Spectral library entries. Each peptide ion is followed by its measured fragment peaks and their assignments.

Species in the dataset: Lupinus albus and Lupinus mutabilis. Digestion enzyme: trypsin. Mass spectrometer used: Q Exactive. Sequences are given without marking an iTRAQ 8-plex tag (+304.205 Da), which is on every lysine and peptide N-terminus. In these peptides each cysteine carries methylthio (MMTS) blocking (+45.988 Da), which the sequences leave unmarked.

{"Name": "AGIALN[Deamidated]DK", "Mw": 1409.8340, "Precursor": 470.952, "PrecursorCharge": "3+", "peak_mz": [130.076,136.078,139.089,141.096,143.107,145.107,147.112,149.119,153.112,157.133,159.091,163.113,171.095,183.115,185.098,188.123,201.180,203.141,205.193,217.113,219.196,223.203,226.163,229.120,231.070,233.135,259.685,262.142,273.682,283.678,300.155,305.212,309.200,341.182,344.147,348.193,376.249,397.733,405.272,418.295,433.271,451.318,501.333,518.358,546.355,566.344,589.398,617.391,663.359,681.371,721.346,730.475,782.418,794.456,865.495], "rel_int": [2,3,4,6,13,16,6,3,7,17,2,2,2,2,12,5,29,12,5,2,27,4,2,6,4,1,3,2,4,2,3,14,2,2,3,5,28,2,3,11,100,50,10,30,87,41,6,79,7,69,2,4,4,10,4], "ion": ["","","","","","","","","","","","","","","","","","","","","","","y_1++","internal-LN[Deamidated]","","","","","","y_2++","internal-ALN[Deamidated]","intact tag","","","internal-LN[Deamidated]D","","b_1","y_4++","a_2","","b_2","y_1","","a_3","b_3","y_2","a_4","b_4","y_3-H2O","y_3","","b_5","","y_4","y_5"]}
Reliability: 99%

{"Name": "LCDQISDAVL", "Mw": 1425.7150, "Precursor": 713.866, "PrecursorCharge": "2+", "peak_mz": [102.056,129.088,132.103,136.078,139.089,141.092,143.112,145.107,147.112,149.119,155.103,157.127,159.086,161.113,163.113,165.120,169.063,171.116,173.130,175.102,183.113,186.094,187.078,197.131,201.163,203.118,205.195,215.132,219.196,221.180,223.204,231.173,233.132,244.093,257.122,265.033,268.167,274.106,286.171,296.198,298.133,301.116,302.685,305.213,312.159,316.137,350.178,352.219,367.236,369.180,373.176,376.249,380.732,390.298,393.089,405.694,418.296,434.256,444.750,451.318,462.238,480.278,487.310,497.238,533.323,536.821,550.387,567.293,572.339,604.361,621.423,682.319,699.345,703.428,736.449,745.366,760.452,810.378,849.537,888.510,895.459,923.463,959.546,992.487,1010.490,1072.617,1125.519,1143.672,1196.559], "rel_int": [5,9,5,8,3,9,19,16,7,1,3,12,9,5,3,1,2,5,12,4,4,20,8,4,40,16,4,7,22,7,3,10,2,7,6,4,5,11,4,2,8,3,6,12,3,4,6,9,2,2,2,3,6,2,5,9,39,16,9,59,10,36,3,4,17,6,20,13,4,37,16,26,5,27,26,4,9,100,5,23,3,17,43,4,5,10,43,11,30], "ion": ["","","y_1","","","","","","","","","","","","","","","","","","","","","","","","","","","","","y_2","","","","","","","","","","","","intact tag","","","","","","","","","","a_1","internal-CDQ","","b_1","","","","","","","","","","","b_2","","","","b_3","","","","","","b_4","","","","b_5","","b_6-H2O","b_6","","b_7","","b_8"]}
Reliability: 99%